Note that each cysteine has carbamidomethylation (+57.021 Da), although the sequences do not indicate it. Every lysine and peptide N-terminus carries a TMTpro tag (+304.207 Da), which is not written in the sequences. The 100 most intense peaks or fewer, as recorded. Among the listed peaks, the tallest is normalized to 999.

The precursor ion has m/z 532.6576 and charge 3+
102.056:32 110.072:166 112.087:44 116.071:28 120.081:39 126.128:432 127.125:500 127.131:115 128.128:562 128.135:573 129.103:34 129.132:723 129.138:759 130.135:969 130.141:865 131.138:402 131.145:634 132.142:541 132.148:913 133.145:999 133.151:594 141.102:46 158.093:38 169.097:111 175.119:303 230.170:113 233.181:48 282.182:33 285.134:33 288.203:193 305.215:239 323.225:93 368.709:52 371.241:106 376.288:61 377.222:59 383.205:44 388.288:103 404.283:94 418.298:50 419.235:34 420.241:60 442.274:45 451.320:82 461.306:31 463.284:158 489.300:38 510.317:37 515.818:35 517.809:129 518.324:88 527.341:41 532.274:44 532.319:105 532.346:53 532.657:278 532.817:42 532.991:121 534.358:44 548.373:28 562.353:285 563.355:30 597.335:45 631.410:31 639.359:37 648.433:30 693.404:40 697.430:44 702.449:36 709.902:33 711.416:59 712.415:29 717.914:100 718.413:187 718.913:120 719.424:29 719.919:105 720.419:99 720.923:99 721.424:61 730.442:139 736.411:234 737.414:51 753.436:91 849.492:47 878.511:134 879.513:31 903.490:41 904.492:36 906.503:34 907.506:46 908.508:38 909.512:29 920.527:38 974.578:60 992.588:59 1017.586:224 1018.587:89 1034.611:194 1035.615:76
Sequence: GTVPALPERPVR
Match confidence: 0.99
Lower-ranked matches: -
Mods: only the fixed ones
Formula: C65[13C]7H123N19[15N]2O19
Calculated monoisotopic mass: 1594.9480 Da
Share of listed intensity explained: 80%
Bonds covered: 7 of 11
From protein: Calmodulin-regulated spectrin-associated protein 3 (CAMSAP3, Q9P1Y5)
Residues: 112-123
Measured neutral mass: 1594.951 Da
Residues the ladder does not order: G1-T2, P4-A5, P7-E8, P10-V11
Fragment annotation:
ion	m/z
y1	175.12
y3	371.24
y4	527.34
y6	753.44
y6^2	377.22
y9	1034.61
y9^2	517.81
b2	463.28
b3	562.35
b5	730.44
y1-NH3	158.09
y4-NH3	510.32
y5-NH3	639.36
y6-NH3	736.41
y6-NH3^2	368.71
y7-NH3	849.49
y8-NH3	920.53
y9-NH3	1017.59
a3	534.36
a5	702.45
precursor^3	532.66
int(PA-CO)	141.10
int(PA)	169.10
int(PAL)	282.18
int(PER)	383.21
immonium E	102.06
immonium R-NH3	112.09
whole tag	305.22
tag reporter	126.13
tag reporter	127.13
tag reporter	127.13
tag reporter	128.13
tag reporter	128.14
tag reporter	129.13
tag reporter	129.14
tag reporter	130.14
tag reporter	130.14
tag reporter	131.14
tag reporter	131.15
tag reporter	132.14
tag reporter	132.15
tag reporter	133.15
tag reporter	133.15
precursor^3 13C	532.99
b3 13C	563.36
y6-NH3 13C	737.41
y9-NH3 13C	1018.59
y9 13C	1035.62

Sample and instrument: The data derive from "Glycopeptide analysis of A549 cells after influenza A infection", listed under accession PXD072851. Cleavage enzyme: trypsin. The method of fragmentation was HCD.